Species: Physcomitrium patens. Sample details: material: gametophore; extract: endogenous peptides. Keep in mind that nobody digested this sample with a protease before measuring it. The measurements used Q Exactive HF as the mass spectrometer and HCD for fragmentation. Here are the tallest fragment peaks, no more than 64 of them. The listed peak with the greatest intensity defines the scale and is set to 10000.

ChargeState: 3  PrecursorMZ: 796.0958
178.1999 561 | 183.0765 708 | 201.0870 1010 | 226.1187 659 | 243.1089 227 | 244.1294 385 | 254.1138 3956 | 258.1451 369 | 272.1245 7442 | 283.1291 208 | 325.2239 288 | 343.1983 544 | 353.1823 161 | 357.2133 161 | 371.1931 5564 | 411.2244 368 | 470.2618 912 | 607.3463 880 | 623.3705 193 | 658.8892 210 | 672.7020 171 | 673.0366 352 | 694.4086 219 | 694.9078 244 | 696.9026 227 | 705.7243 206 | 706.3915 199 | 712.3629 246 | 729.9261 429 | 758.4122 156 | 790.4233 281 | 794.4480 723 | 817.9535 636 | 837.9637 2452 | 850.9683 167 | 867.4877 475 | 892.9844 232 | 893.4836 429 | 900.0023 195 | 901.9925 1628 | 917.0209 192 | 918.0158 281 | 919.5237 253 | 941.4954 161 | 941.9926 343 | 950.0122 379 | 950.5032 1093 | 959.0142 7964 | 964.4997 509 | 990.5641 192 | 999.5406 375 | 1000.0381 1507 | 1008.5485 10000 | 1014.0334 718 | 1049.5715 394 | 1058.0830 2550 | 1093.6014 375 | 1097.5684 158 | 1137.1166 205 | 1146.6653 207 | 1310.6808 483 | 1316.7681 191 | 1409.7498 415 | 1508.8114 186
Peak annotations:
m/z 283.1291: y2 +TY
m/z 411.2244: y3 +K
m/z 607.3463: y5 +PV
m/z 919.5237: y8 +PSK
m/z 990.5641: y9 +A
m/z 1146.6653: y10 +R
m/z 623.3705: y11++ +V
m/z 1316.7681: y12 +A
m/z 658.8892: y12++
m/z 694.4086: y13++ +A
m/z 729.9261: y14++ +A
m/z 794.4480: y15++ +E
m/z 837.9637: y16++ +S
m/z 901.9925: y17++ +Q
m/z 959.0142: y18++ +N
m/z 1008.5485: y19++ +V
m/z 1058.0830: y20++ +V
m/z 705.7243: y20+++
m/z 1093.6014: y21++ +A
m/z 1137.1166: y22++ +S
m/z 758.4122: y22+++
m/z 201.0870: b2 +[+42.0106]-AS
m/z 272.1245: b3 +A
m/z 371.1931: b4 +V
m/z 470.2618: b5 +V
m/z 712.3629: b7 +NQ
m/z 892.9844: y17-H2O++
m/z 893.4836: y17-NH3++
m/z 950.0122: y18-H2O++
m/z 950.5032: y18-NH3++
m/z 999.5406: y19-H2O++
m/z 1000.0381: y19-NH3++
m/z 1049.5715: y20-NH3++
m/z 183.0765: b2-H2O
m/z 254.1138: b3-H2O
m/z 353.1823: b4-H2O
m/z 244.1294: a3
m/z 343.1983: a4
m/z 790.4233: prec-NH3+++
m/z 243.1089: internal NQ
m/z 258.1451: internal SAV
m/z 325.2239: internal KPV
m/z 357.2133: internal SAVV
m/z 694.9078: y13++ M+1
Likeliest peptide: [+42.0106]-ASAVVNQSEAAAVRAPSKPVKTY
Reliability: 99%
Other possibilities: n/a
Formula: C104H172N30O34; Monoisotopic mass: 2385.2652 Da; Precursor mass error: +0.1 ppm; Explained intensity: 89%; Bond coverage: 18 of 22; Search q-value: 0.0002